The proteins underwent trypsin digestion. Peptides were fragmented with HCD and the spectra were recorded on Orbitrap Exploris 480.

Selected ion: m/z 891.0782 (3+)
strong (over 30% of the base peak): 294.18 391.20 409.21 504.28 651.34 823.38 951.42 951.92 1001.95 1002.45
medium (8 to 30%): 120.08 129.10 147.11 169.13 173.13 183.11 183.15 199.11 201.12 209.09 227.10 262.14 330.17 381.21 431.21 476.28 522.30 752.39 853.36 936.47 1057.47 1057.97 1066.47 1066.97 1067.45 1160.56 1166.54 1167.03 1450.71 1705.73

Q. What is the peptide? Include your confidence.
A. EPISLETPVGDEEDSHLGDFIEDK (prob. 99%)

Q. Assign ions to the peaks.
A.
147.11 → y1
262.14 → y2
651.34 → y5
823.38 → y7
936.47 → y8
1160.56 → y10
1705.73 → y15
853.36 → y15 2+
951.42 → y17 2+
1001.95 → y18 2+
1066.47 → y19 2+
1166.54 → y21 2+
227.10 → b2
129.10 → y1-H2O
1057.47 → y19-H2O 2+
1057.97 → y19-NH3 2+
209.09 → b2-H2O
409.21 → b4-H2O
522.30 → b5-H2O
752.39 → b7-H2O
199.11 → a2
173.13 → int. IS-CO
183.11 → int. IS-H2O
201.12 → int. IS
330.17 → int. SLE
431.21 → int. SLET
120.08 → imm. F
951.92 → y17 2+ iso1
1002.45 → y18 2+ iso1
1066.97 → y19 2+ iso1